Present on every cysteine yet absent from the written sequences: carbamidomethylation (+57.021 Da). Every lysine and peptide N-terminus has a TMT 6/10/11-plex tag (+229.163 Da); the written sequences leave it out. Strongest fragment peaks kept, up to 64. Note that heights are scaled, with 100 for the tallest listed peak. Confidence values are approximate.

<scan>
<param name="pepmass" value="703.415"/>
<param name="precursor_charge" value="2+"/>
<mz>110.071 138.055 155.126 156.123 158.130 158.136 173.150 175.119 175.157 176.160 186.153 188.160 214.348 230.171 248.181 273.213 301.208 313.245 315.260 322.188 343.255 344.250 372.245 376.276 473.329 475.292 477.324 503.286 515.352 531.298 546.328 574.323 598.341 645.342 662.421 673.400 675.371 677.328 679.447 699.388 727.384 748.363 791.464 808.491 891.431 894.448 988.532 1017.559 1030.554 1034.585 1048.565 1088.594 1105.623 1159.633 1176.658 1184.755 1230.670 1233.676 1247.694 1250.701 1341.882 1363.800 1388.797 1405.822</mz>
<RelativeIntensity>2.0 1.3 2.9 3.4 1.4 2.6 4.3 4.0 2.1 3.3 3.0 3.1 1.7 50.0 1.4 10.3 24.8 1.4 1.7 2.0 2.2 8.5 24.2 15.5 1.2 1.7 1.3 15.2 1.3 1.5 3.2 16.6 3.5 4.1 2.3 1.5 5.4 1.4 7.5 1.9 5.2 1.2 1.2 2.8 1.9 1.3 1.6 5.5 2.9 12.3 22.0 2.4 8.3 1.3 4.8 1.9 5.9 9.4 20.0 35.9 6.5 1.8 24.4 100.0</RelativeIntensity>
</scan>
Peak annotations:
ion	m/z
tag ion	230.171
a1	273.213
b1	301.208
a2	344.250
b2	372.245
y1	376.276
y2-NH3	515.352
b4	598.341
y3-NH3	662.421
y3	679.447
a5	699.388
b5	727.384
y4-NH3	791.464
y4	808.491
y6-NH3	1017.559
b7	1030.554
y6	1034.585
y7-NH3	1088.594
y7	1105.623
parent	1405.822
Leading candidate: AAPEEFRK
Confidence in the match: 99%
PTMs: only the fixed ones | Matched intensity: 55% | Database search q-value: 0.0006 | Taxon: Homo sapiens | Observed mass: 1404.815 Da

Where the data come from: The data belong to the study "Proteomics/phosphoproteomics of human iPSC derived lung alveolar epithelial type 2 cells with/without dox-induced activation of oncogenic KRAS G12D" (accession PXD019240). Sample origin: Homo sapiens. Sample details: strain: iPSC line with NKX2-1 GFP and SFTPC tdTomato reporters; material: iPSC-derived alveolar epithelial type 2 cells; genotype: doxycycline-inducible KRAS G12D in AAVS1; extract: whole proteome; tmt mix: doxycycline vs vehicle. Enzyme used for proteolysis: trypsin. Instrument = Q Exactive HF-X. Fragment m/z values are singly charged equivalents where a charge could be assigned, and as recorded otherwise.